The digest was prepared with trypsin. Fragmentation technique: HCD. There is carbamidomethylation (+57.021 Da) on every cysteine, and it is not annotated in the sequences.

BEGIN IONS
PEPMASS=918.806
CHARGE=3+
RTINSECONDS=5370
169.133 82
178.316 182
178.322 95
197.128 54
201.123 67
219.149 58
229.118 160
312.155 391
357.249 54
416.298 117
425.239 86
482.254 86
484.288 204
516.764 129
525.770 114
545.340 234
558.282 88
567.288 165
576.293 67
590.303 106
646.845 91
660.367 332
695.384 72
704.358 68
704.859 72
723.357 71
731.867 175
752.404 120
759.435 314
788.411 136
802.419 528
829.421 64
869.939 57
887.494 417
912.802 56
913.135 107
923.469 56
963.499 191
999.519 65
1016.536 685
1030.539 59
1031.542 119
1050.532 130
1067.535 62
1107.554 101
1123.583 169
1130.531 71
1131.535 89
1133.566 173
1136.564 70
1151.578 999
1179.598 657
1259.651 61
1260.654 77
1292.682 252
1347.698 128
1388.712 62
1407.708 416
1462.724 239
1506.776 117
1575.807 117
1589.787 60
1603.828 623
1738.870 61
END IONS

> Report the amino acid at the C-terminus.
Residue: lysine (K).

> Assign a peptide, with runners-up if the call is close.
VEVRPNGPNSTPVDLYEQVDELRK, 0.99

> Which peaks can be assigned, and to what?
416.298 is y3 | 545.340 is y4 | 660.367 is y5 | 759.435 is y6 | 887.494 is y7 | 1016.536 is y8 | 1179.598 is y9 | 590.303 is y9(2+) | 1292.682 is y10 | 646.845 is y10(2+) | 1407.708 is y11 | 704.358 is y11(2+) | 1506.776 is y12 | 1603.828 is y13 | 802.419 is y13(2+) | 229.118 is b2 | 484.288 is b4 | 695.384 is b6 | 752.404 is b7 | 963.499 is b9 | 482.254 is b9(2+) | 1050.532 is b10 | 525.770 is b10(2+) | 1151.578 is b11 | 576.293 is b11(2+) | 1347.698 is b13 | 1462.724 is b14 | 731.867 is b14(2+) | 1575.807 is b15 | 788.411 is b15(2+) | 1738.870 is b16 | 869.939 is b16(2+) | 516.764 is b10-18(2+) | 1133.566 is b11-18 | 567.288 is b11-18(2+) | 723.357 is b14-17(2+) | 201.123 is a2 | 1123.583 is a11 | 912.802 is p-18(3+) | 913.135 is p-17(3+) | 169.133 is int. PV-28 | 197.128 is int. PV | 312.155 is int. PVD | 425.239 is int. PVDL | 704.859 is y11(2+) iso1

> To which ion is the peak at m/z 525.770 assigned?
The identity of the m/z 525.770 peak is b10(2+): the first 10 residues (VEVRPNGPNS), charge 2+.